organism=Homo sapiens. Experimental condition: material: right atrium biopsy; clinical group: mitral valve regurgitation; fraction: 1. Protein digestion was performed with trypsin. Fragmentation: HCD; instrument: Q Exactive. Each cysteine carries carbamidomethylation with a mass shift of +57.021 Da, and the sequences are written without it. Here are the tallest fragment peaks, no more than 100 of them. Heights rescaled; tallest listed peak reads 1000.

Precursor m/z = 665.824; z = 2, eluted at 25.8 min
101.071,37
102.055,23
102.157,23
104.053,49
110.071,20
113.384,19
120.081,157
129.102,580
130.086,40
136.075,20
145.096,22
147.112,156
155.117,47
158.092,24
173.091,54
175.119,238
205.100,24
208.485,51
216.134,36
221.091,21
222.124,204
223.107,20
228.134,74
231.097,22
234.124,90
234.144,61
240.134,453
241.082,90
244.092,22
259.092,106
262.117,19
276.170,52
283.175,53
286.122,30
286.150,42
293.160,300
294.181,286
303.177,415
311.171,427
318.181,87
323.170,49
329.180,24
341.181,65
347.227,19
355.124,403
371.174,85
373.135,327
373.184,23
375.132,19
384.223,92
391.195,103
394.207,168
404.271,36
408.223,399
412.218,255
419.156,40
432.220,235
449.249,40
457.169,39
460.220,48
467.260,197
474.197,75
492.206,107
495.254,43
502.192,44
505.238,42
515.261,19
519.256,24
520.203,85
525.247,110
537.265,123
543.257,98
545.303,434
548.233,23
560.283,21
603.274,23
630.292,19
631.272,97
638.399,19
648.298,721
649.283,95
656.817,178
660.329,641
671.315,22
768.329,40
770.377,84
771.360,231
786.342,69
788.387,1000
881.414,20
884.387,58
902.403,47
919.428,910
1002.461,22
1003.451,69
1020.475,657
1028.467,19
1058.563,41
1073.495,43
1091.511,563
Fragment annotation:
immonium Q 101.071
immonium E 102.055
immonium M 104.053
internal AT-CO 145.096
y1-NH3 158.092
internal AT 173.091
y1 175.119
b2-H2O 222.124
b2-NH3 223.107
b2 240.134
internal QD 244.092
a3 283.175
y2-NH3 286.150
b3-H2O 293.160
y2 303.177
b3 311.171
internal MQD 375.132
a4 384.223
b4-H2O 394.207
b4 412.218
y3 432.220
y7^2+ 460.220
a5 515.261
b5-H2O 525.247
b5 543.257
y4 545.303
precursor-H2O^2+ 656.817
y5 660.329
b6 671.315
b7-H2O 768.329
y6-H2O 770.377
y6-NH3 771.360
b7 786.342
y6 788.387
b8-H2O 881.414
y7-NH3 902.403
y7 919.428
y8-H2O 1002.461
y8-NH3 1003.451
y8 1020.475
b9 1028.467
y9-H2O 1073.495
y9 1091.511
ID: [-17.0265]-QKATMQDLEQR
Probability correct: 0.99
Modifications: cyclisation to pyroglutamate on the N-terminus | Elemental formula: C54H91N17O20S | Monoisotopic mass: 1329.6347 Da | Intensity explained: 60% | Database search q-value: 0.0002 | Precursor neutral mass: 1329.633 Da | Order not fixed by the main ion series: Q1-K2